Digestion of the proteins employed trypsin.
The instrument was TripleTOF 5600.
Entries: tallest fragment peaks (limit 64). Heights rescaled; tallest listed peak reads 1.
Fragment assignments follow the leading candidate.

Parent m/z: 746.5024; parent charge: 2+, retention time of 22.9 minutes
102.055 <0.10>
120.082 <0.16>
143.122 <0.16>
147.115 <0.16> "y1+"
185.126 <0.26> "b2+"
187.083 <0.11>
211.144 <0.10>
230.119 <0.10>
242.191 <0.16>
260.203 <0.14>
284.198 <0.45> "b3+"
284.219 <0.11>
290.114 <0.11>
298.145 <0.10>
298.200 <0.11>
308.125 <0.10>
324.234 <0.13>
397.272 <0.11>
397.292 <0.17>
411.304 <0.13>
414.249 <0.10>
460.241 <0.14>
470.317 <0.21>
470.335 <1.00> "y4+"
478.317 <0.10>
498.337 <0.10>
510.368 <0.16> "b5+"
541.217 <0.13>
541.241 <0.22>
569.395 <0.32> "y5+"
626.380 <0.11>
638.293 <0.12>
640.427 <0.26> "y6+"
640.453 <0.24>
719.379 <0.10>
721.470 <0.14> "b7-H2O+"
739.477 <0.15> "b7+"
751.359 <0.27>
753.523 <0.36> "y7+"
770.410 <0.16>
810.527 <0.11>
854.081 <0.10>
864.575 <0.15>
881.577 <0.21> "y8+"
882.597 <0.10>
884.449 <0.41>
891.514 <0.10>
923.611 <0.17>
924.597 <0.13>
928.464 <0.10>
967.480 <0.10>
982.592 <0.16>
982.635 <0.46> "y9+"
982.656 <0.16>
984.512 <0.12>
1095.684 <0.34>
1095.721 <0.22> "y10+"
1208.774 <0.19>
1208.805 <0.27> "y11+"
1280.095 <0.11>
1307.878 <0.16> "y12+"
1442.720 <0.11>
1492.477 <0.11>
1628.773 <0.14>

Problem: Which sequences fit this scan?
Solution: ALVLLTQLAVPLLK
Probability correct: 99%
Next best: -

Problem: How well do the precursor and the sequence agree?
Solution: The theoretical m/z is 746.4973, which gives an error of +6.9 ppm.